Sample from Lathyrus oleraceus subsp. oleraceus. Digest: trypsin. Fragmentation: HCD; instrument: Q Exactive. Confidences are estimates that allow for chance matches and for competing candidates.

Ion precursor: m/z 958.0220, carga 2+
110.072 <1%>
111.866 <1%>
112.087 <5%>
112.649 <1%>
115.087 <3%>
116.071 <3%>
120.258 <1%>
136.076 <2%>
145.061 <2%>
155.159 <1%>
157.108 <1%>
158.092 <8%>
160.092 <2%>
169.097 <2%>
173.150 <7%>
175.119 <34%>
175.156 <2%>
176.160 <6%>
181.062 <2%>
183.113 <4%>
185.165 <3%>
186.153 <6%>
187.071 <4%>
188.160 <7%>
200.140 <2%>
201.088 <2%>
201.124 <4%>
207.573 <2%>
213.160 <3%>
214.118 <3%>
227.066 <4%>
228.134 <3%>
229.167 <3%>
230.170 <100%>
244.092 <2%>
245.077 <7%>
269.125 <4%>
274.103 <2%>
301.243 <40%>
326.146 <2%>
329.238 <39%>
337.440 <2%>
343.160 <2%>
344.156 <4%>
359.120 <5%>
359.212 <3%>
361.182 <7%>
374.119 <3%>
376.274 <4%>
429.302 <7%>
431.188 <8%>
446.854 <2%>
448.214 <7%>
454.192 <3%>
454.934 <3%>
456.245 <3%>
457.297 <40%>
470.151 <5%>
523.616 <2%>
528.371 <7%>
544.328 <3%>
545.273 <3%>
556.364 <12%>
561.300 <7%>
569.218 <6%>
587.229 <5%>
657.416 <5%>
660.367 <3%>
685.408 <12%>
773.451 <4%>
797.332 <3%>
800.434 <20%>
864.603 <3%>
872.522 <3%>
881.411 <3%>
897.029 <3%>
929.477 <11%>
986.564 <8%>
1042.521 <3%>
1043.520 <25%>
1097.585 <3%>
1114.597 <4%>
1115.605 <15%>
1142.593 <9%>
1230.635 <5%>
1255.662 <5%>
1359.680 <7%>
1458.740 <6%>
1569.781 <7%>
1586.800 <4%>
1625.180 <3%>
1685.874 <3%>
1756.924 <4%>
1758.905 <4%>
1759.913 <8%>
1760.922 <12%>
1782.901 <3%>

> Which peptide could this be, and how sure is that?
(tmt)-VQVEDENVLVISGER, secure

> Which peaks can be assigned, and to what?
- imm R-NH3, 112.087
- int. SG, 145.061
- y1-H2O, 157.108
- y1-NH3, 158.092
- y1, 175.119
- int. IS-H2O, 183.113
- int. VL-CO, 185.165
- int. GE, 187.071
- int. QV-CO, 200.140
- int. IS, 201.124
- int. VL, 213.160
- int. NV, 214.118
- int. ED-H2O, 227.066
- int. QV, 228.134
- whole tag, 230.170
- int. EN, 244.092
- int. ED, 245.077
- int. SGE, 274.103
- a1, 301.243
- b1, 329.238
- int. ENV, 343.160
- y3-NH3, 344.156
- int. DEN, 359.120
- y3, 361.182
- int. EDE, 374.119
- a2, 429.302
- y4-NH3, 431.188
- y4, 448.214
- int. ENVL, 456.245
- b2, 457.297
- a3, 528.371
- b3, 556.364
- y5, 561.300
- a4, 657.416
- y6, 660.367
- b4, 685.408
- y7, 773.451
- b5, 800.434
- y8, 872.522
- b6, 929.477
- y9, 986.564
- b7, 1043.520
- y10-H2O, 1097.585
- a8, 1114.597
- y10, 1115.605
- b8, 1142.593
- y11, 1230.635
- b9, 1255.662
- y12, 1359.680
- y13, 1458.740
- y14-NH3, 1569.781
- y14, 1586.800

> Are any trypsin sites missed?
No, none.

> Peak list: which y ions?
y1, y3, y4, y5, y6, y7, y8, y9, y10, y11, y12, y13 and y14.

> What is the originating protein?
SHSP domain-containing protein (KIW84_060624, A0A9D4W053, Pisum sativum), residues 78 to 92; number of other genes with the same peptide: 1.